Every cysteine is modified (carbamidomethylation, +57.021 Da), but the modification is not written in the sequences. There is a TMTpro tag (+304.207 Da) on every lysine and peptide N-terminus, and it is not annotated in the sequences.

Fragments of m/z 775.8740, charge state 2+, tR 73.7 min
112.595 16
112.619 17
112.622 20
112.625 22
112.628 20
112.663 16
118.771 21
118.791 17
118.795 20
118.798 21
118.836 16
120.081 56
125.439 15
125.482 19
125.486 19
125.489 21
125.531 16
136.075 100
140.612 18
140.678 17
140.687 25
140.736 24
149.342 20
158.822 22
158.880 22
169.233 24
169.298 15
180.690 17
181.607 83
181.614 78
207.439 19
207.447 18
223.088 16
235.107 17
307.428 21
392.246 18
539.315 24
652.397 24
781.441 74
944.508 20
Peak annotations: immonium F = 120.08, immonium Y = 136.08, b1 = 392.25, b2 = 539.32, b3 = 652.40, b4 = 781.44, b5 = 944.51
Likeliest peptide: SFLEYYDFY (highly likely)
Calculated mass: 1549.7302 Da; Precursor error: +2.1 ppm; Matched intensity: 29%; Backbone bonds with an ion: 5 of 8; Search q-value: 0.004; Taxon: Homo sapiens; Measured neutral mass: 1549.733 Da; Peptide ends: one end was not made by the enzyme; Order not fixed by the main ion series: Y6-Y9

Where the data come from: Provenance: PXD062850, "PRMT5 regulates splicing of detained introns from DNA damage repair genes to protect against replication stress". Sample origin: Homo sapiens. Digestion: trypsin. The mass spectrometer used was Orbitrap Eclipse, with HCD as the fragmentation method.